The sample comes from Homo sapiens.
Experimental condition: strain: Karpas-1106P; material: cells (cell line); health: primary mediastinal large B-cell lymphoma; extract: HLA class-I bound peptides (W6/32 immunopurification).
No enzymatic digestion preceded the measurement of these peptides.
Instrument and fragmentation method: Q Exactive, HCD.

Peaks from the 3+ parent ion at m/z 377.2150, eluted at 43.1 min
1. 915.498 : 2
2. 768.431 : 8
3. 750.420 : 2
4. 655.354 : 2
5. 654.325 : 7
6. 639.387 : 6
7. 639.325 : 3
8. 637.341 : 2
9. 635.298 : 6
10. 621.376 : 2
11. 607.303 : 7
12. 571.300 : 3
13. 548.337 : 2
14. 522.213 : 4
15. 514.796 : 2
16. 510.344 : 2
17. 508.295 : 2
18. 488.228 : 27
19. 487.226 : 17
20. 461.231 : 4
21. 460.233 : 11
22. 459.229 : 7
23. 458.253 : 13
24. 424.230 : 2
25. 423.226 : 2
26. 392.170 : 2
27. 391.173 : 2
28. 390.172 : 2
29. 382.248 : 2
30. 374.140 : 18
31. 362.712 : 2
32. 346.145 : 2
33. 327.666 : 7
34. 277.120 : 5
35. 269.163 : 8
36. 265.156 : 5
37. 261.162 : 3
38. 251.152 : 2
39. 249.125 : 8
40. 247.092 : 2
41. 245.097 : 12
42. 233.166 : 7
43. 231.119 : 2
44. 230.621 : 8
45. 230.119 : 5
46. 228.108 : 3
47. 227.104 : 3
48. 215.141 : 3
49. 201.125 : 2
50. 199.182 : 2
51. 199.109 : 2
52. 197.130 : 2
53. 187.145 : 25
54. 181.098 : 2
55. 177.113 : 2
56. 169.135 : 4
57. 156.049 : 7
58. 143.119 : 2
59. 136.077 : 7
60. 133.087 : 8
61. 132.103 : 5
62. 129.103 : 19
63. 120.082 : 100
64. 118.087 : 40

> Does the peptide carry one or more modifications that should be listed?
No.

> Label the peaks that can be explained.
132.103: y1 +L
269.163: y2 +H
382.248: y3 +I
510.344: y4 +K
639.387: y5 +E
768.431: y6 +E
915.498: y7 +F
458.253: y7^2
514.796: y8^2 +L
215.141: b2 +TL
251.152: y2-18
621.376: y5-18
750.420: y6-18
197.130: b2-18
187.145: a2
508.295: internal EKIH
120.082: immonium F

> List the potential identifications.
TLFEEKIHL
Posterior probability: 99%

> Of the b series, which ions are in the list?
b2.

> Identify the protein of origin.
Glutamate--cysteine ligase catalytic subunit (GCLC, P48506), residues 381 to 389.

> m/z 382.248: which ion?
The annotation at m/z 382.248 is y3, which stands for the last 3 residues (IHL), charge 1+.

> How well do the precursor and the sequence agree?
The calculated value is m/z 377.2132, and the resulting error is +4.6 ppm.